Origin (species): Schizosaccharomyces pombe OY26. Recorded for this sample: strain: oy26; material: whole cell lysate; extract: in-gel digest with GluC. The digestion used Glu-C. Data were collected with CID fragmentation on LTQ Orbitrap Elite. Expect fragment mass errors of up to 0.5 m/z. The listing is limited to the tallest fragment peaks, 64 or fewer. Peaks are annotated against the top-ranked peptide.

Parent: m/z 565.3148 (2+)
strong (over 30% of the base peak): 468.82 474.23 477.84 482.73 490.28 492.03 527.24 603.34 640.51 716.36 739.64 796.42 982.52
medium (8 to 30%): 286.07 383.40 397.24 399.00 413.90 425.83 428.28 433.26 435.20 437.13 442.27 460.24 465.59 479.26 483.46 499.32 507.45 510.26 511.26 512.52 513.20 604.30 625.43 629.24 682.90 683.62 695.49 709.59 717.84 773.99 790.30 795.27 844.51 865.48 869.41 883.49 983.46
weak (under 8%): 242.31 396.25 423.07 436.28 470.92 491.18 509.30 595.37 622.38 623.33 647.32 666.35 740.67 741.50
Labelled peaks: [(286.07, "b3"), (396.25, "b4-18"), (479.26, "y8^2+"), (490.28, "y4"), (491.18, "y4 13C"), (492.03, "b9^2+"), (509.30, "b5-18"), (510.26, "b5-17"), (527.24, "b5"), (603.34, "y5"), (604.30, "y5 13C"), (622.38, "b6-18"), (716.36, "y6"), (796.42, "b7"), (844.51, "y7"), (865.48, "b8-18"), (883.49, "b8"), (982.52, "b9"), (983.46, "b9 13C")]
Rank 1: GDLQIIRSVE
Confidence: 99%
Modified residues: none
Elemental formula: C48H84N14O17
Monoisotopic mass: 1128.6139 Da
Precursor mass error: +1.0 ppm
Share of listed intensity explained: 40%
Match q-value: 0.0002